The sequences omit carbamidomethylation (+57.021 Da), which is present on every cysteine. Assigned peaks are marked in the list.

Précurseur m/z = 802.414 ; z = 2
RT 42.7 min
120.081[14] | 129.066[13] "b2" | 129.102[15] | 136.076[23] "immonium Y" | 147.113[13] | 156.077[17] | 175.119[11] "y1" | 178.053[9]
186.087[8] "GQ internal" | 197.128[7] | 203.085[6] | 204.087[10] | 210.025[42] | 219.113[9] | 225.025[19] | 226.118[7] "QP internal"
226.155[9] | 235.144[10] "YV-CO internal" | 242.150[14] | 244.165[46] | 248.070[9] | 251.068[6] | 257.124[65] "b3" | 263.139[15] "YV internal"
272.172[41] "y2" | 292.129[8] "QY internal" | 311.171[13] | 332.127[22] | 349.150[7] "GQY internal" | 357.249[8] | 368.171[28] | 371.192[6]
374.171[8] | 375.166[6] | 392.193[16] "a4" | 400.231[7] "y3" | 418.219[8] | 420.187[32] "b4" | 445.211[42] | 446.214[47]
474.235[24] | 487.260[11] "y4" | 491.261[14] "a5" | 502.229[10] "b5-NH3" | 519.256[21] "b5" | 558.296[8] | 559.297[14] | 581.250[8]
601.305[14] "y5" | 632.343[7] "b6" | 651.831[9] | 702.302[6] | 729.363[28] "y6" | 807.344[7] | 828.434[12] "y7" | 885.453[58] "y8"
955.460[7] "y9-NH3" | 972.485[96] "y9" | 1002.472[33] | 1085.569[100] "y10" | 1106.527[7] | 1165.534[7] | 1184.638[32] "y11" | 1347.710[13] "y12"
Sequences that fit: {"AGQYVLSGVQNSQPR": "99%"}
Molecular formula: C68H110N22O23; Cleavages seen: 13 of 14; Source protein: Uncharacterized protein (PLOB_00000854, A0ABN8N6M4); Protein positions: 480-494; Residues the ladder does not order: A1-G2

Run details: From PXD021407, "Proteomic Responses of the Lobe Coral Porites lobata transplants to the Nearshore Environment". Source species: Porites lobata. For digestion, trypsin was used. Fragmentation by HCD; spectra measured on Q Exactive.